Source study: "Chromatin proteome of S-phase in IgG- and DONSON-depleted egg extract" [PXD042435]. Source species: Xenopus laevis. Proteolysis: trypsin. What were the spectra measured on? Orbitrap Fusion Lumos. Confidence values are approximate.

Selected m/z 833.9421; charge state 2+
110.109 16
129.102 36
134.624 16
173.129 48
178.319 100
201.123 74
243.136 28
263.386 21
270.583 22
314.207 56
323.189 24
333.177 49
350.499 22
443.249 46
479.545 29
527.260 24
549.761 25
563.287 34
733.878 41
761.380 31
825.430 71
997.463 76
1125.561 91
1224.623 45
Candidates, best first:
#1 SLLEVKNENLGHGEK, probability 99%
Modified residues: none | Formula: C71H119N21O25 | Share of listed intensity explained: 70% | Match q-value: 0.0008 | Measured neutral mass: 1665.870 Da | Order not fixed by the main ion series: S1-L2, N7-L10, G11-H12, G13-K15
Matched peaks:
333.177: y3
527.260: y5
997.463: y9
1125.561: y10
563.287: y10²⁺
1224.623: y11
733.878: y13²⁺
201.123: b2
314.207: b3
443.249: b4
129.102: y1-H2O
173.129: a2
825.430: prec-NH3²⁺
243.136: int(LE)